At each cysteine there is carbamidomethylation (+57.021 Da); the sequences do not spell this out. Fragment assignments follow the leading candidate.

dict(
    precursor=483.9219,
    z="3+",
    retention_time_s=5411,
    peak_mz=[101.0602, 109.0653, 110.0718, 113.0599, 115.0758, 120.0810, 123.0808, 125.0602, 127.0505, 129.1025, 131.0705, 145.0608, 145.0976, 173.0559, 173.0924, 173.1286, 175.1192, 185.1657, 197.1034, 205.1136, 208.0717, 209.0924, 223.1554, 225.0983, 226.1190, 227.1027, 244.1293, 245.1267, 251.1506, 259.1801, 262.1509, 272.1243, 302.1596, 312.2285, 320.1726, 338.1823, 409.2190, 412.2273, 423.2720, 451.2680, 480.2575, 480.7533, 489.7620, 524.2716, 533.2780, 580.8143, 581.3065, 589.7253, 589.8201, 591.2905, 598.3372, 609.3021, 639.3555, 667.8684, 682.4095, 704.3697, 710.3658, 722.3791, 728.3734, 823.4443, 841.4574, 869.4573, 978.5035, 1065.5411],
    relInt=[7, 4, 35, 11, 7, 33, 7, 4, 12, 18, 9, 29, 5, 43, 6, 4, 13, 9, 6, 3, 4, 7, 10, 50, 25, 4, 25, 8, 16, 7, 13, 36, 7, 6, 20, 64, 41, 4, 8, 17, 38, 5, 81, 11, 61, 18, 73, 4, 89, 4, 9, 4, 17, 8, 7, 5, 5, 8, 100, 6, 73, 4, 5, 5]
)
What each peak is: y1 (175.1192); y2 (262.1509); y3 (409.2190); y3^2 (205.1136); y4 (480.2575); y5 (581.3065); y6 (728.3734); y7 (841.4574); y8^2 (489.7620); y9 (1065.5411); y9^2 (533.2780); y10^2 (589.8201); y11^2 (639.3555); y12^2 (667.8684); b2 (173.0559); b3 (272.1243); b6 (609.3021); b7 (722.3791); b8 (869.4573); y2-NH3 (245.1267); y6-H2O (710.3658); y7-H2O (823.4443); y7-H2O^2 (412.2273); y8-H2O^2 (480.7533); y9-H2O^2 (524.2716); y10-H2O^2 (580.8143); b6-H2O (591.2905); b7-H2O (704.3697); a2 (145.0608); a3 (244.1293); int. TA-CO (145.0976); int. TA (173.0924); int. SH-CO (197.1034); int. HL-CO (223.1554); int. SH (225.0983); int. HL (251.1506); int. LSH-H2O (320.1726); int. LSH (338.1823); int. LSHL (451.2680); immonium H (110.0718); immonium F (120.0810)
Plausible peptides:
#1 DGVLSHLFTAFSR	almost certain
Mods: none
Calculated mass: 1448.7412 Da
Bonds covered: 12 of 12
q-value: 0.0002
Organism: Pristionchus pacificus

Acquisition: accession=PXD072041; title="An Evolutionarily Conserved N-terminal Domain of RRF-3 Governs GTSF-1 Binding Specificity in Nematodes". Organisms in this study: Caenorhabditis briggsae and Pristionchus pacificus. Conditions of this sample: material: whole animals (gravid adults); genotype: wild type; treatment: IgG control (rabbit IgG); time: adult; extract: immunoprecipitation. Protein cleavage by trypsin. MS instrument: Q Exactive Plus | fragmentation: HCD.